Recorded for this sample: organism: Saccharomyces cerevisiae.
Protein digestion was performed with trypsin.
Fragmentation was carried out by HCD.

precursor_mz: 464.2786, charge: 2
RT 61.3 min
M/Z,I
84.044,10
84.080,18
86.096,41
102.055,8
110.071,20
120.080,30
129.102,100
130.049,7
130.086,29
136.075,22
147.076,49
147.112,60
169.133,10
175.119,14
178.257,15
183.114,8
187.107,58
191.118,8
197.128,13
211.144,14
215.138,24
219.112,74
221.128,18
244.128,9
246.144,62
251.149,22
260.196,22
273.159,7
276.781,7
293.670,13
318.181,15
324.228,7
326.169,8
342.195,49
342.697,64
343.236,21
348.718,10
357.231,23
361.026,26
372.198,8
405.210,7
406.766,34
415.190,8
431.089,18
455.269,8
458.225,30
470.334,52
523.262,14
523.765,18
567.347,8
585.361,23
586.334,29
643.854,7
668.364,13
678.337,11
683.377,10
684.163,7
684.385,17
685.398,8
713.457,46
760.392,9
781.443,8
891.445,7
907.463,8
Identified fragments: y1-H2O+ (129.102), y1+ (147.112), a2+ (187.107), y4+ (470.334), y6+ (713.457), Imm-L/I (86.096), y7++ (406.766), b4+ (458.225), y1-NH3+ (130.086), y6++ (357.231), y5+ (585.361), y2+ (260.196), Imm-K-NH3 (84.080), b6+ (668.364), y6-NH3++ (348.718), prec-H2O++ (455.269), y5-H2O+ (567.347), b3-NH3+ (326.169), b7+ (781.443), PIL internal (324.228)
Shortlist:
#1 DVKDPILK	99%
Modifications: none
Calculated monoisotopic mass: 926.5437 Da
Error: -1.1 ppm
Matched intensity: 42%
Backbone bonds with an ion: 6 of 7
Neutral mass: 926.543 Da